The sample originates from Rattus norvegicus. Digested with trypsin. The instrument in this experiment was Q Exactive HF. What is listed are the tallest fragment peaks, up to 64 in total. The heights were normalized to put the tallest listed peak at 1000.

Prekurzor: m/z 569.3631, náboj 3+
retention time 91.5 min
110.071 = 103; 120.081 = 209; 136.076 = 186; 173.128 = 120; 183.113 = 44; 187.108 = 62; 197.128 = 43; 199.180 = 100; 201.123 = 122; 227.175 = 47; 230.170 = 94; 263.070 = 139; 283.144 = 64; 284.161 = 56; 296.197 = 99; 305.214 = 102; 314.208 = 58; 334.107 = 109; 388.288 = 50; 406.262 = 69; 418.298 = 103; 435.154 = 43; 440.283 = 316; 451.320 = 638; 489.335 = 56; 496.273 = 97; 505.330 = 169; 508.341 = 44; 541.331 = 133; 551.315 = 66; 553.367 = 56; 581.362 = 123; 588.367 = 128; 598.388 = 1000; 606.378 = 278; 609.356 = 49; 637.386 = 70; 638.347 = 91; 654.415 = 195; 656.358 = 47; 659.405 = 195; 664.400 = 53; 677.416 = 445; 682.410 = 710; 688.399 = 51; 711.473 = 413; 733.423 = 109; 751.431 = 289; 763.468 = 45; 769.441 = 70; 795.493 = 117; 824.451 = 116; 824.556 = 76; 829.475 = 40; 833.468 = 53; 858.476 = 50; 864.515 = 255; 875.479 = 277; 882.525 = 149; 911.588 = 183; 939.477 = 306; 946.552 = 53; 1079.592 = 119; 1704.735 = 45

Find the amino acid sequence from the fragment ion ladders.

Precursor (3+) at m/z 569.3631: neutral mass 1705.067 Da.

The y ladder begins at 19.018 (water plus a proton) and is read from the C-terminus:
y1 451.320: +432.302 = K(+304.21)
y2 598.388: +147.068 = F
y3 711.473: +113.085 = L/I
y4 824.556: +113.083 = L/I
y5 911.588: +87.032 = S
The last y ion falls 794.49 short of MH+, which corresponds to a stretch that the mass alone does not identify

b ladder, read from the N-terminal end, beginning with a proton (1.007):
b1 406.262: +405.255 = T with the terminal +304.21
b3 682.410: +276.148 = a gap that could be L/I + Y
b4 795.493: +113.083 = L/I
b5 882.525: +87.032 = S

These steps get as far as [+304.2071]-T[276.148]LSLLFK[+304.2071], leaving the gaps open. Any L could be I.

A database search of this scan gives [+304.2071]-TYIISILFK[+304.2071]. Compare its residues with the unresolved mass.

YI weighs 276.147, for the gap of 276.148.
The peptide's calculated mass is 1705.068 Da.

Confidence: 0.90
Not ruled out: [+304.2071]-TYLLSLIFK[+304.2071] (prob. 0.10)
Explained peaks (best match):
- imm F, 120.081
- imm Y, 136.076
- int(IS-CO), 173.128
- int(IS-H2O), 183.113
- int(II-CO), 199.180
- int(IS), 201.123
- int(II), 227.175
- int(IIS-H2O), 296.197
- cleaved tag, 305.214
- int(IIS), 314.208
- b1, 406.262
- y1, 451.320
- a2, 541.331
- b2-H2O, 551.315
- y2-NH3, 581.362
- y2, 598.388
- a3, 654.415
- b3-H2O, 664.400
- b3, 682.410
- y3, 711.473
- b4, 795.493
- y4, 824.556
- b5-H2O, 864.515
- b5, 882.525
- y5, 911.588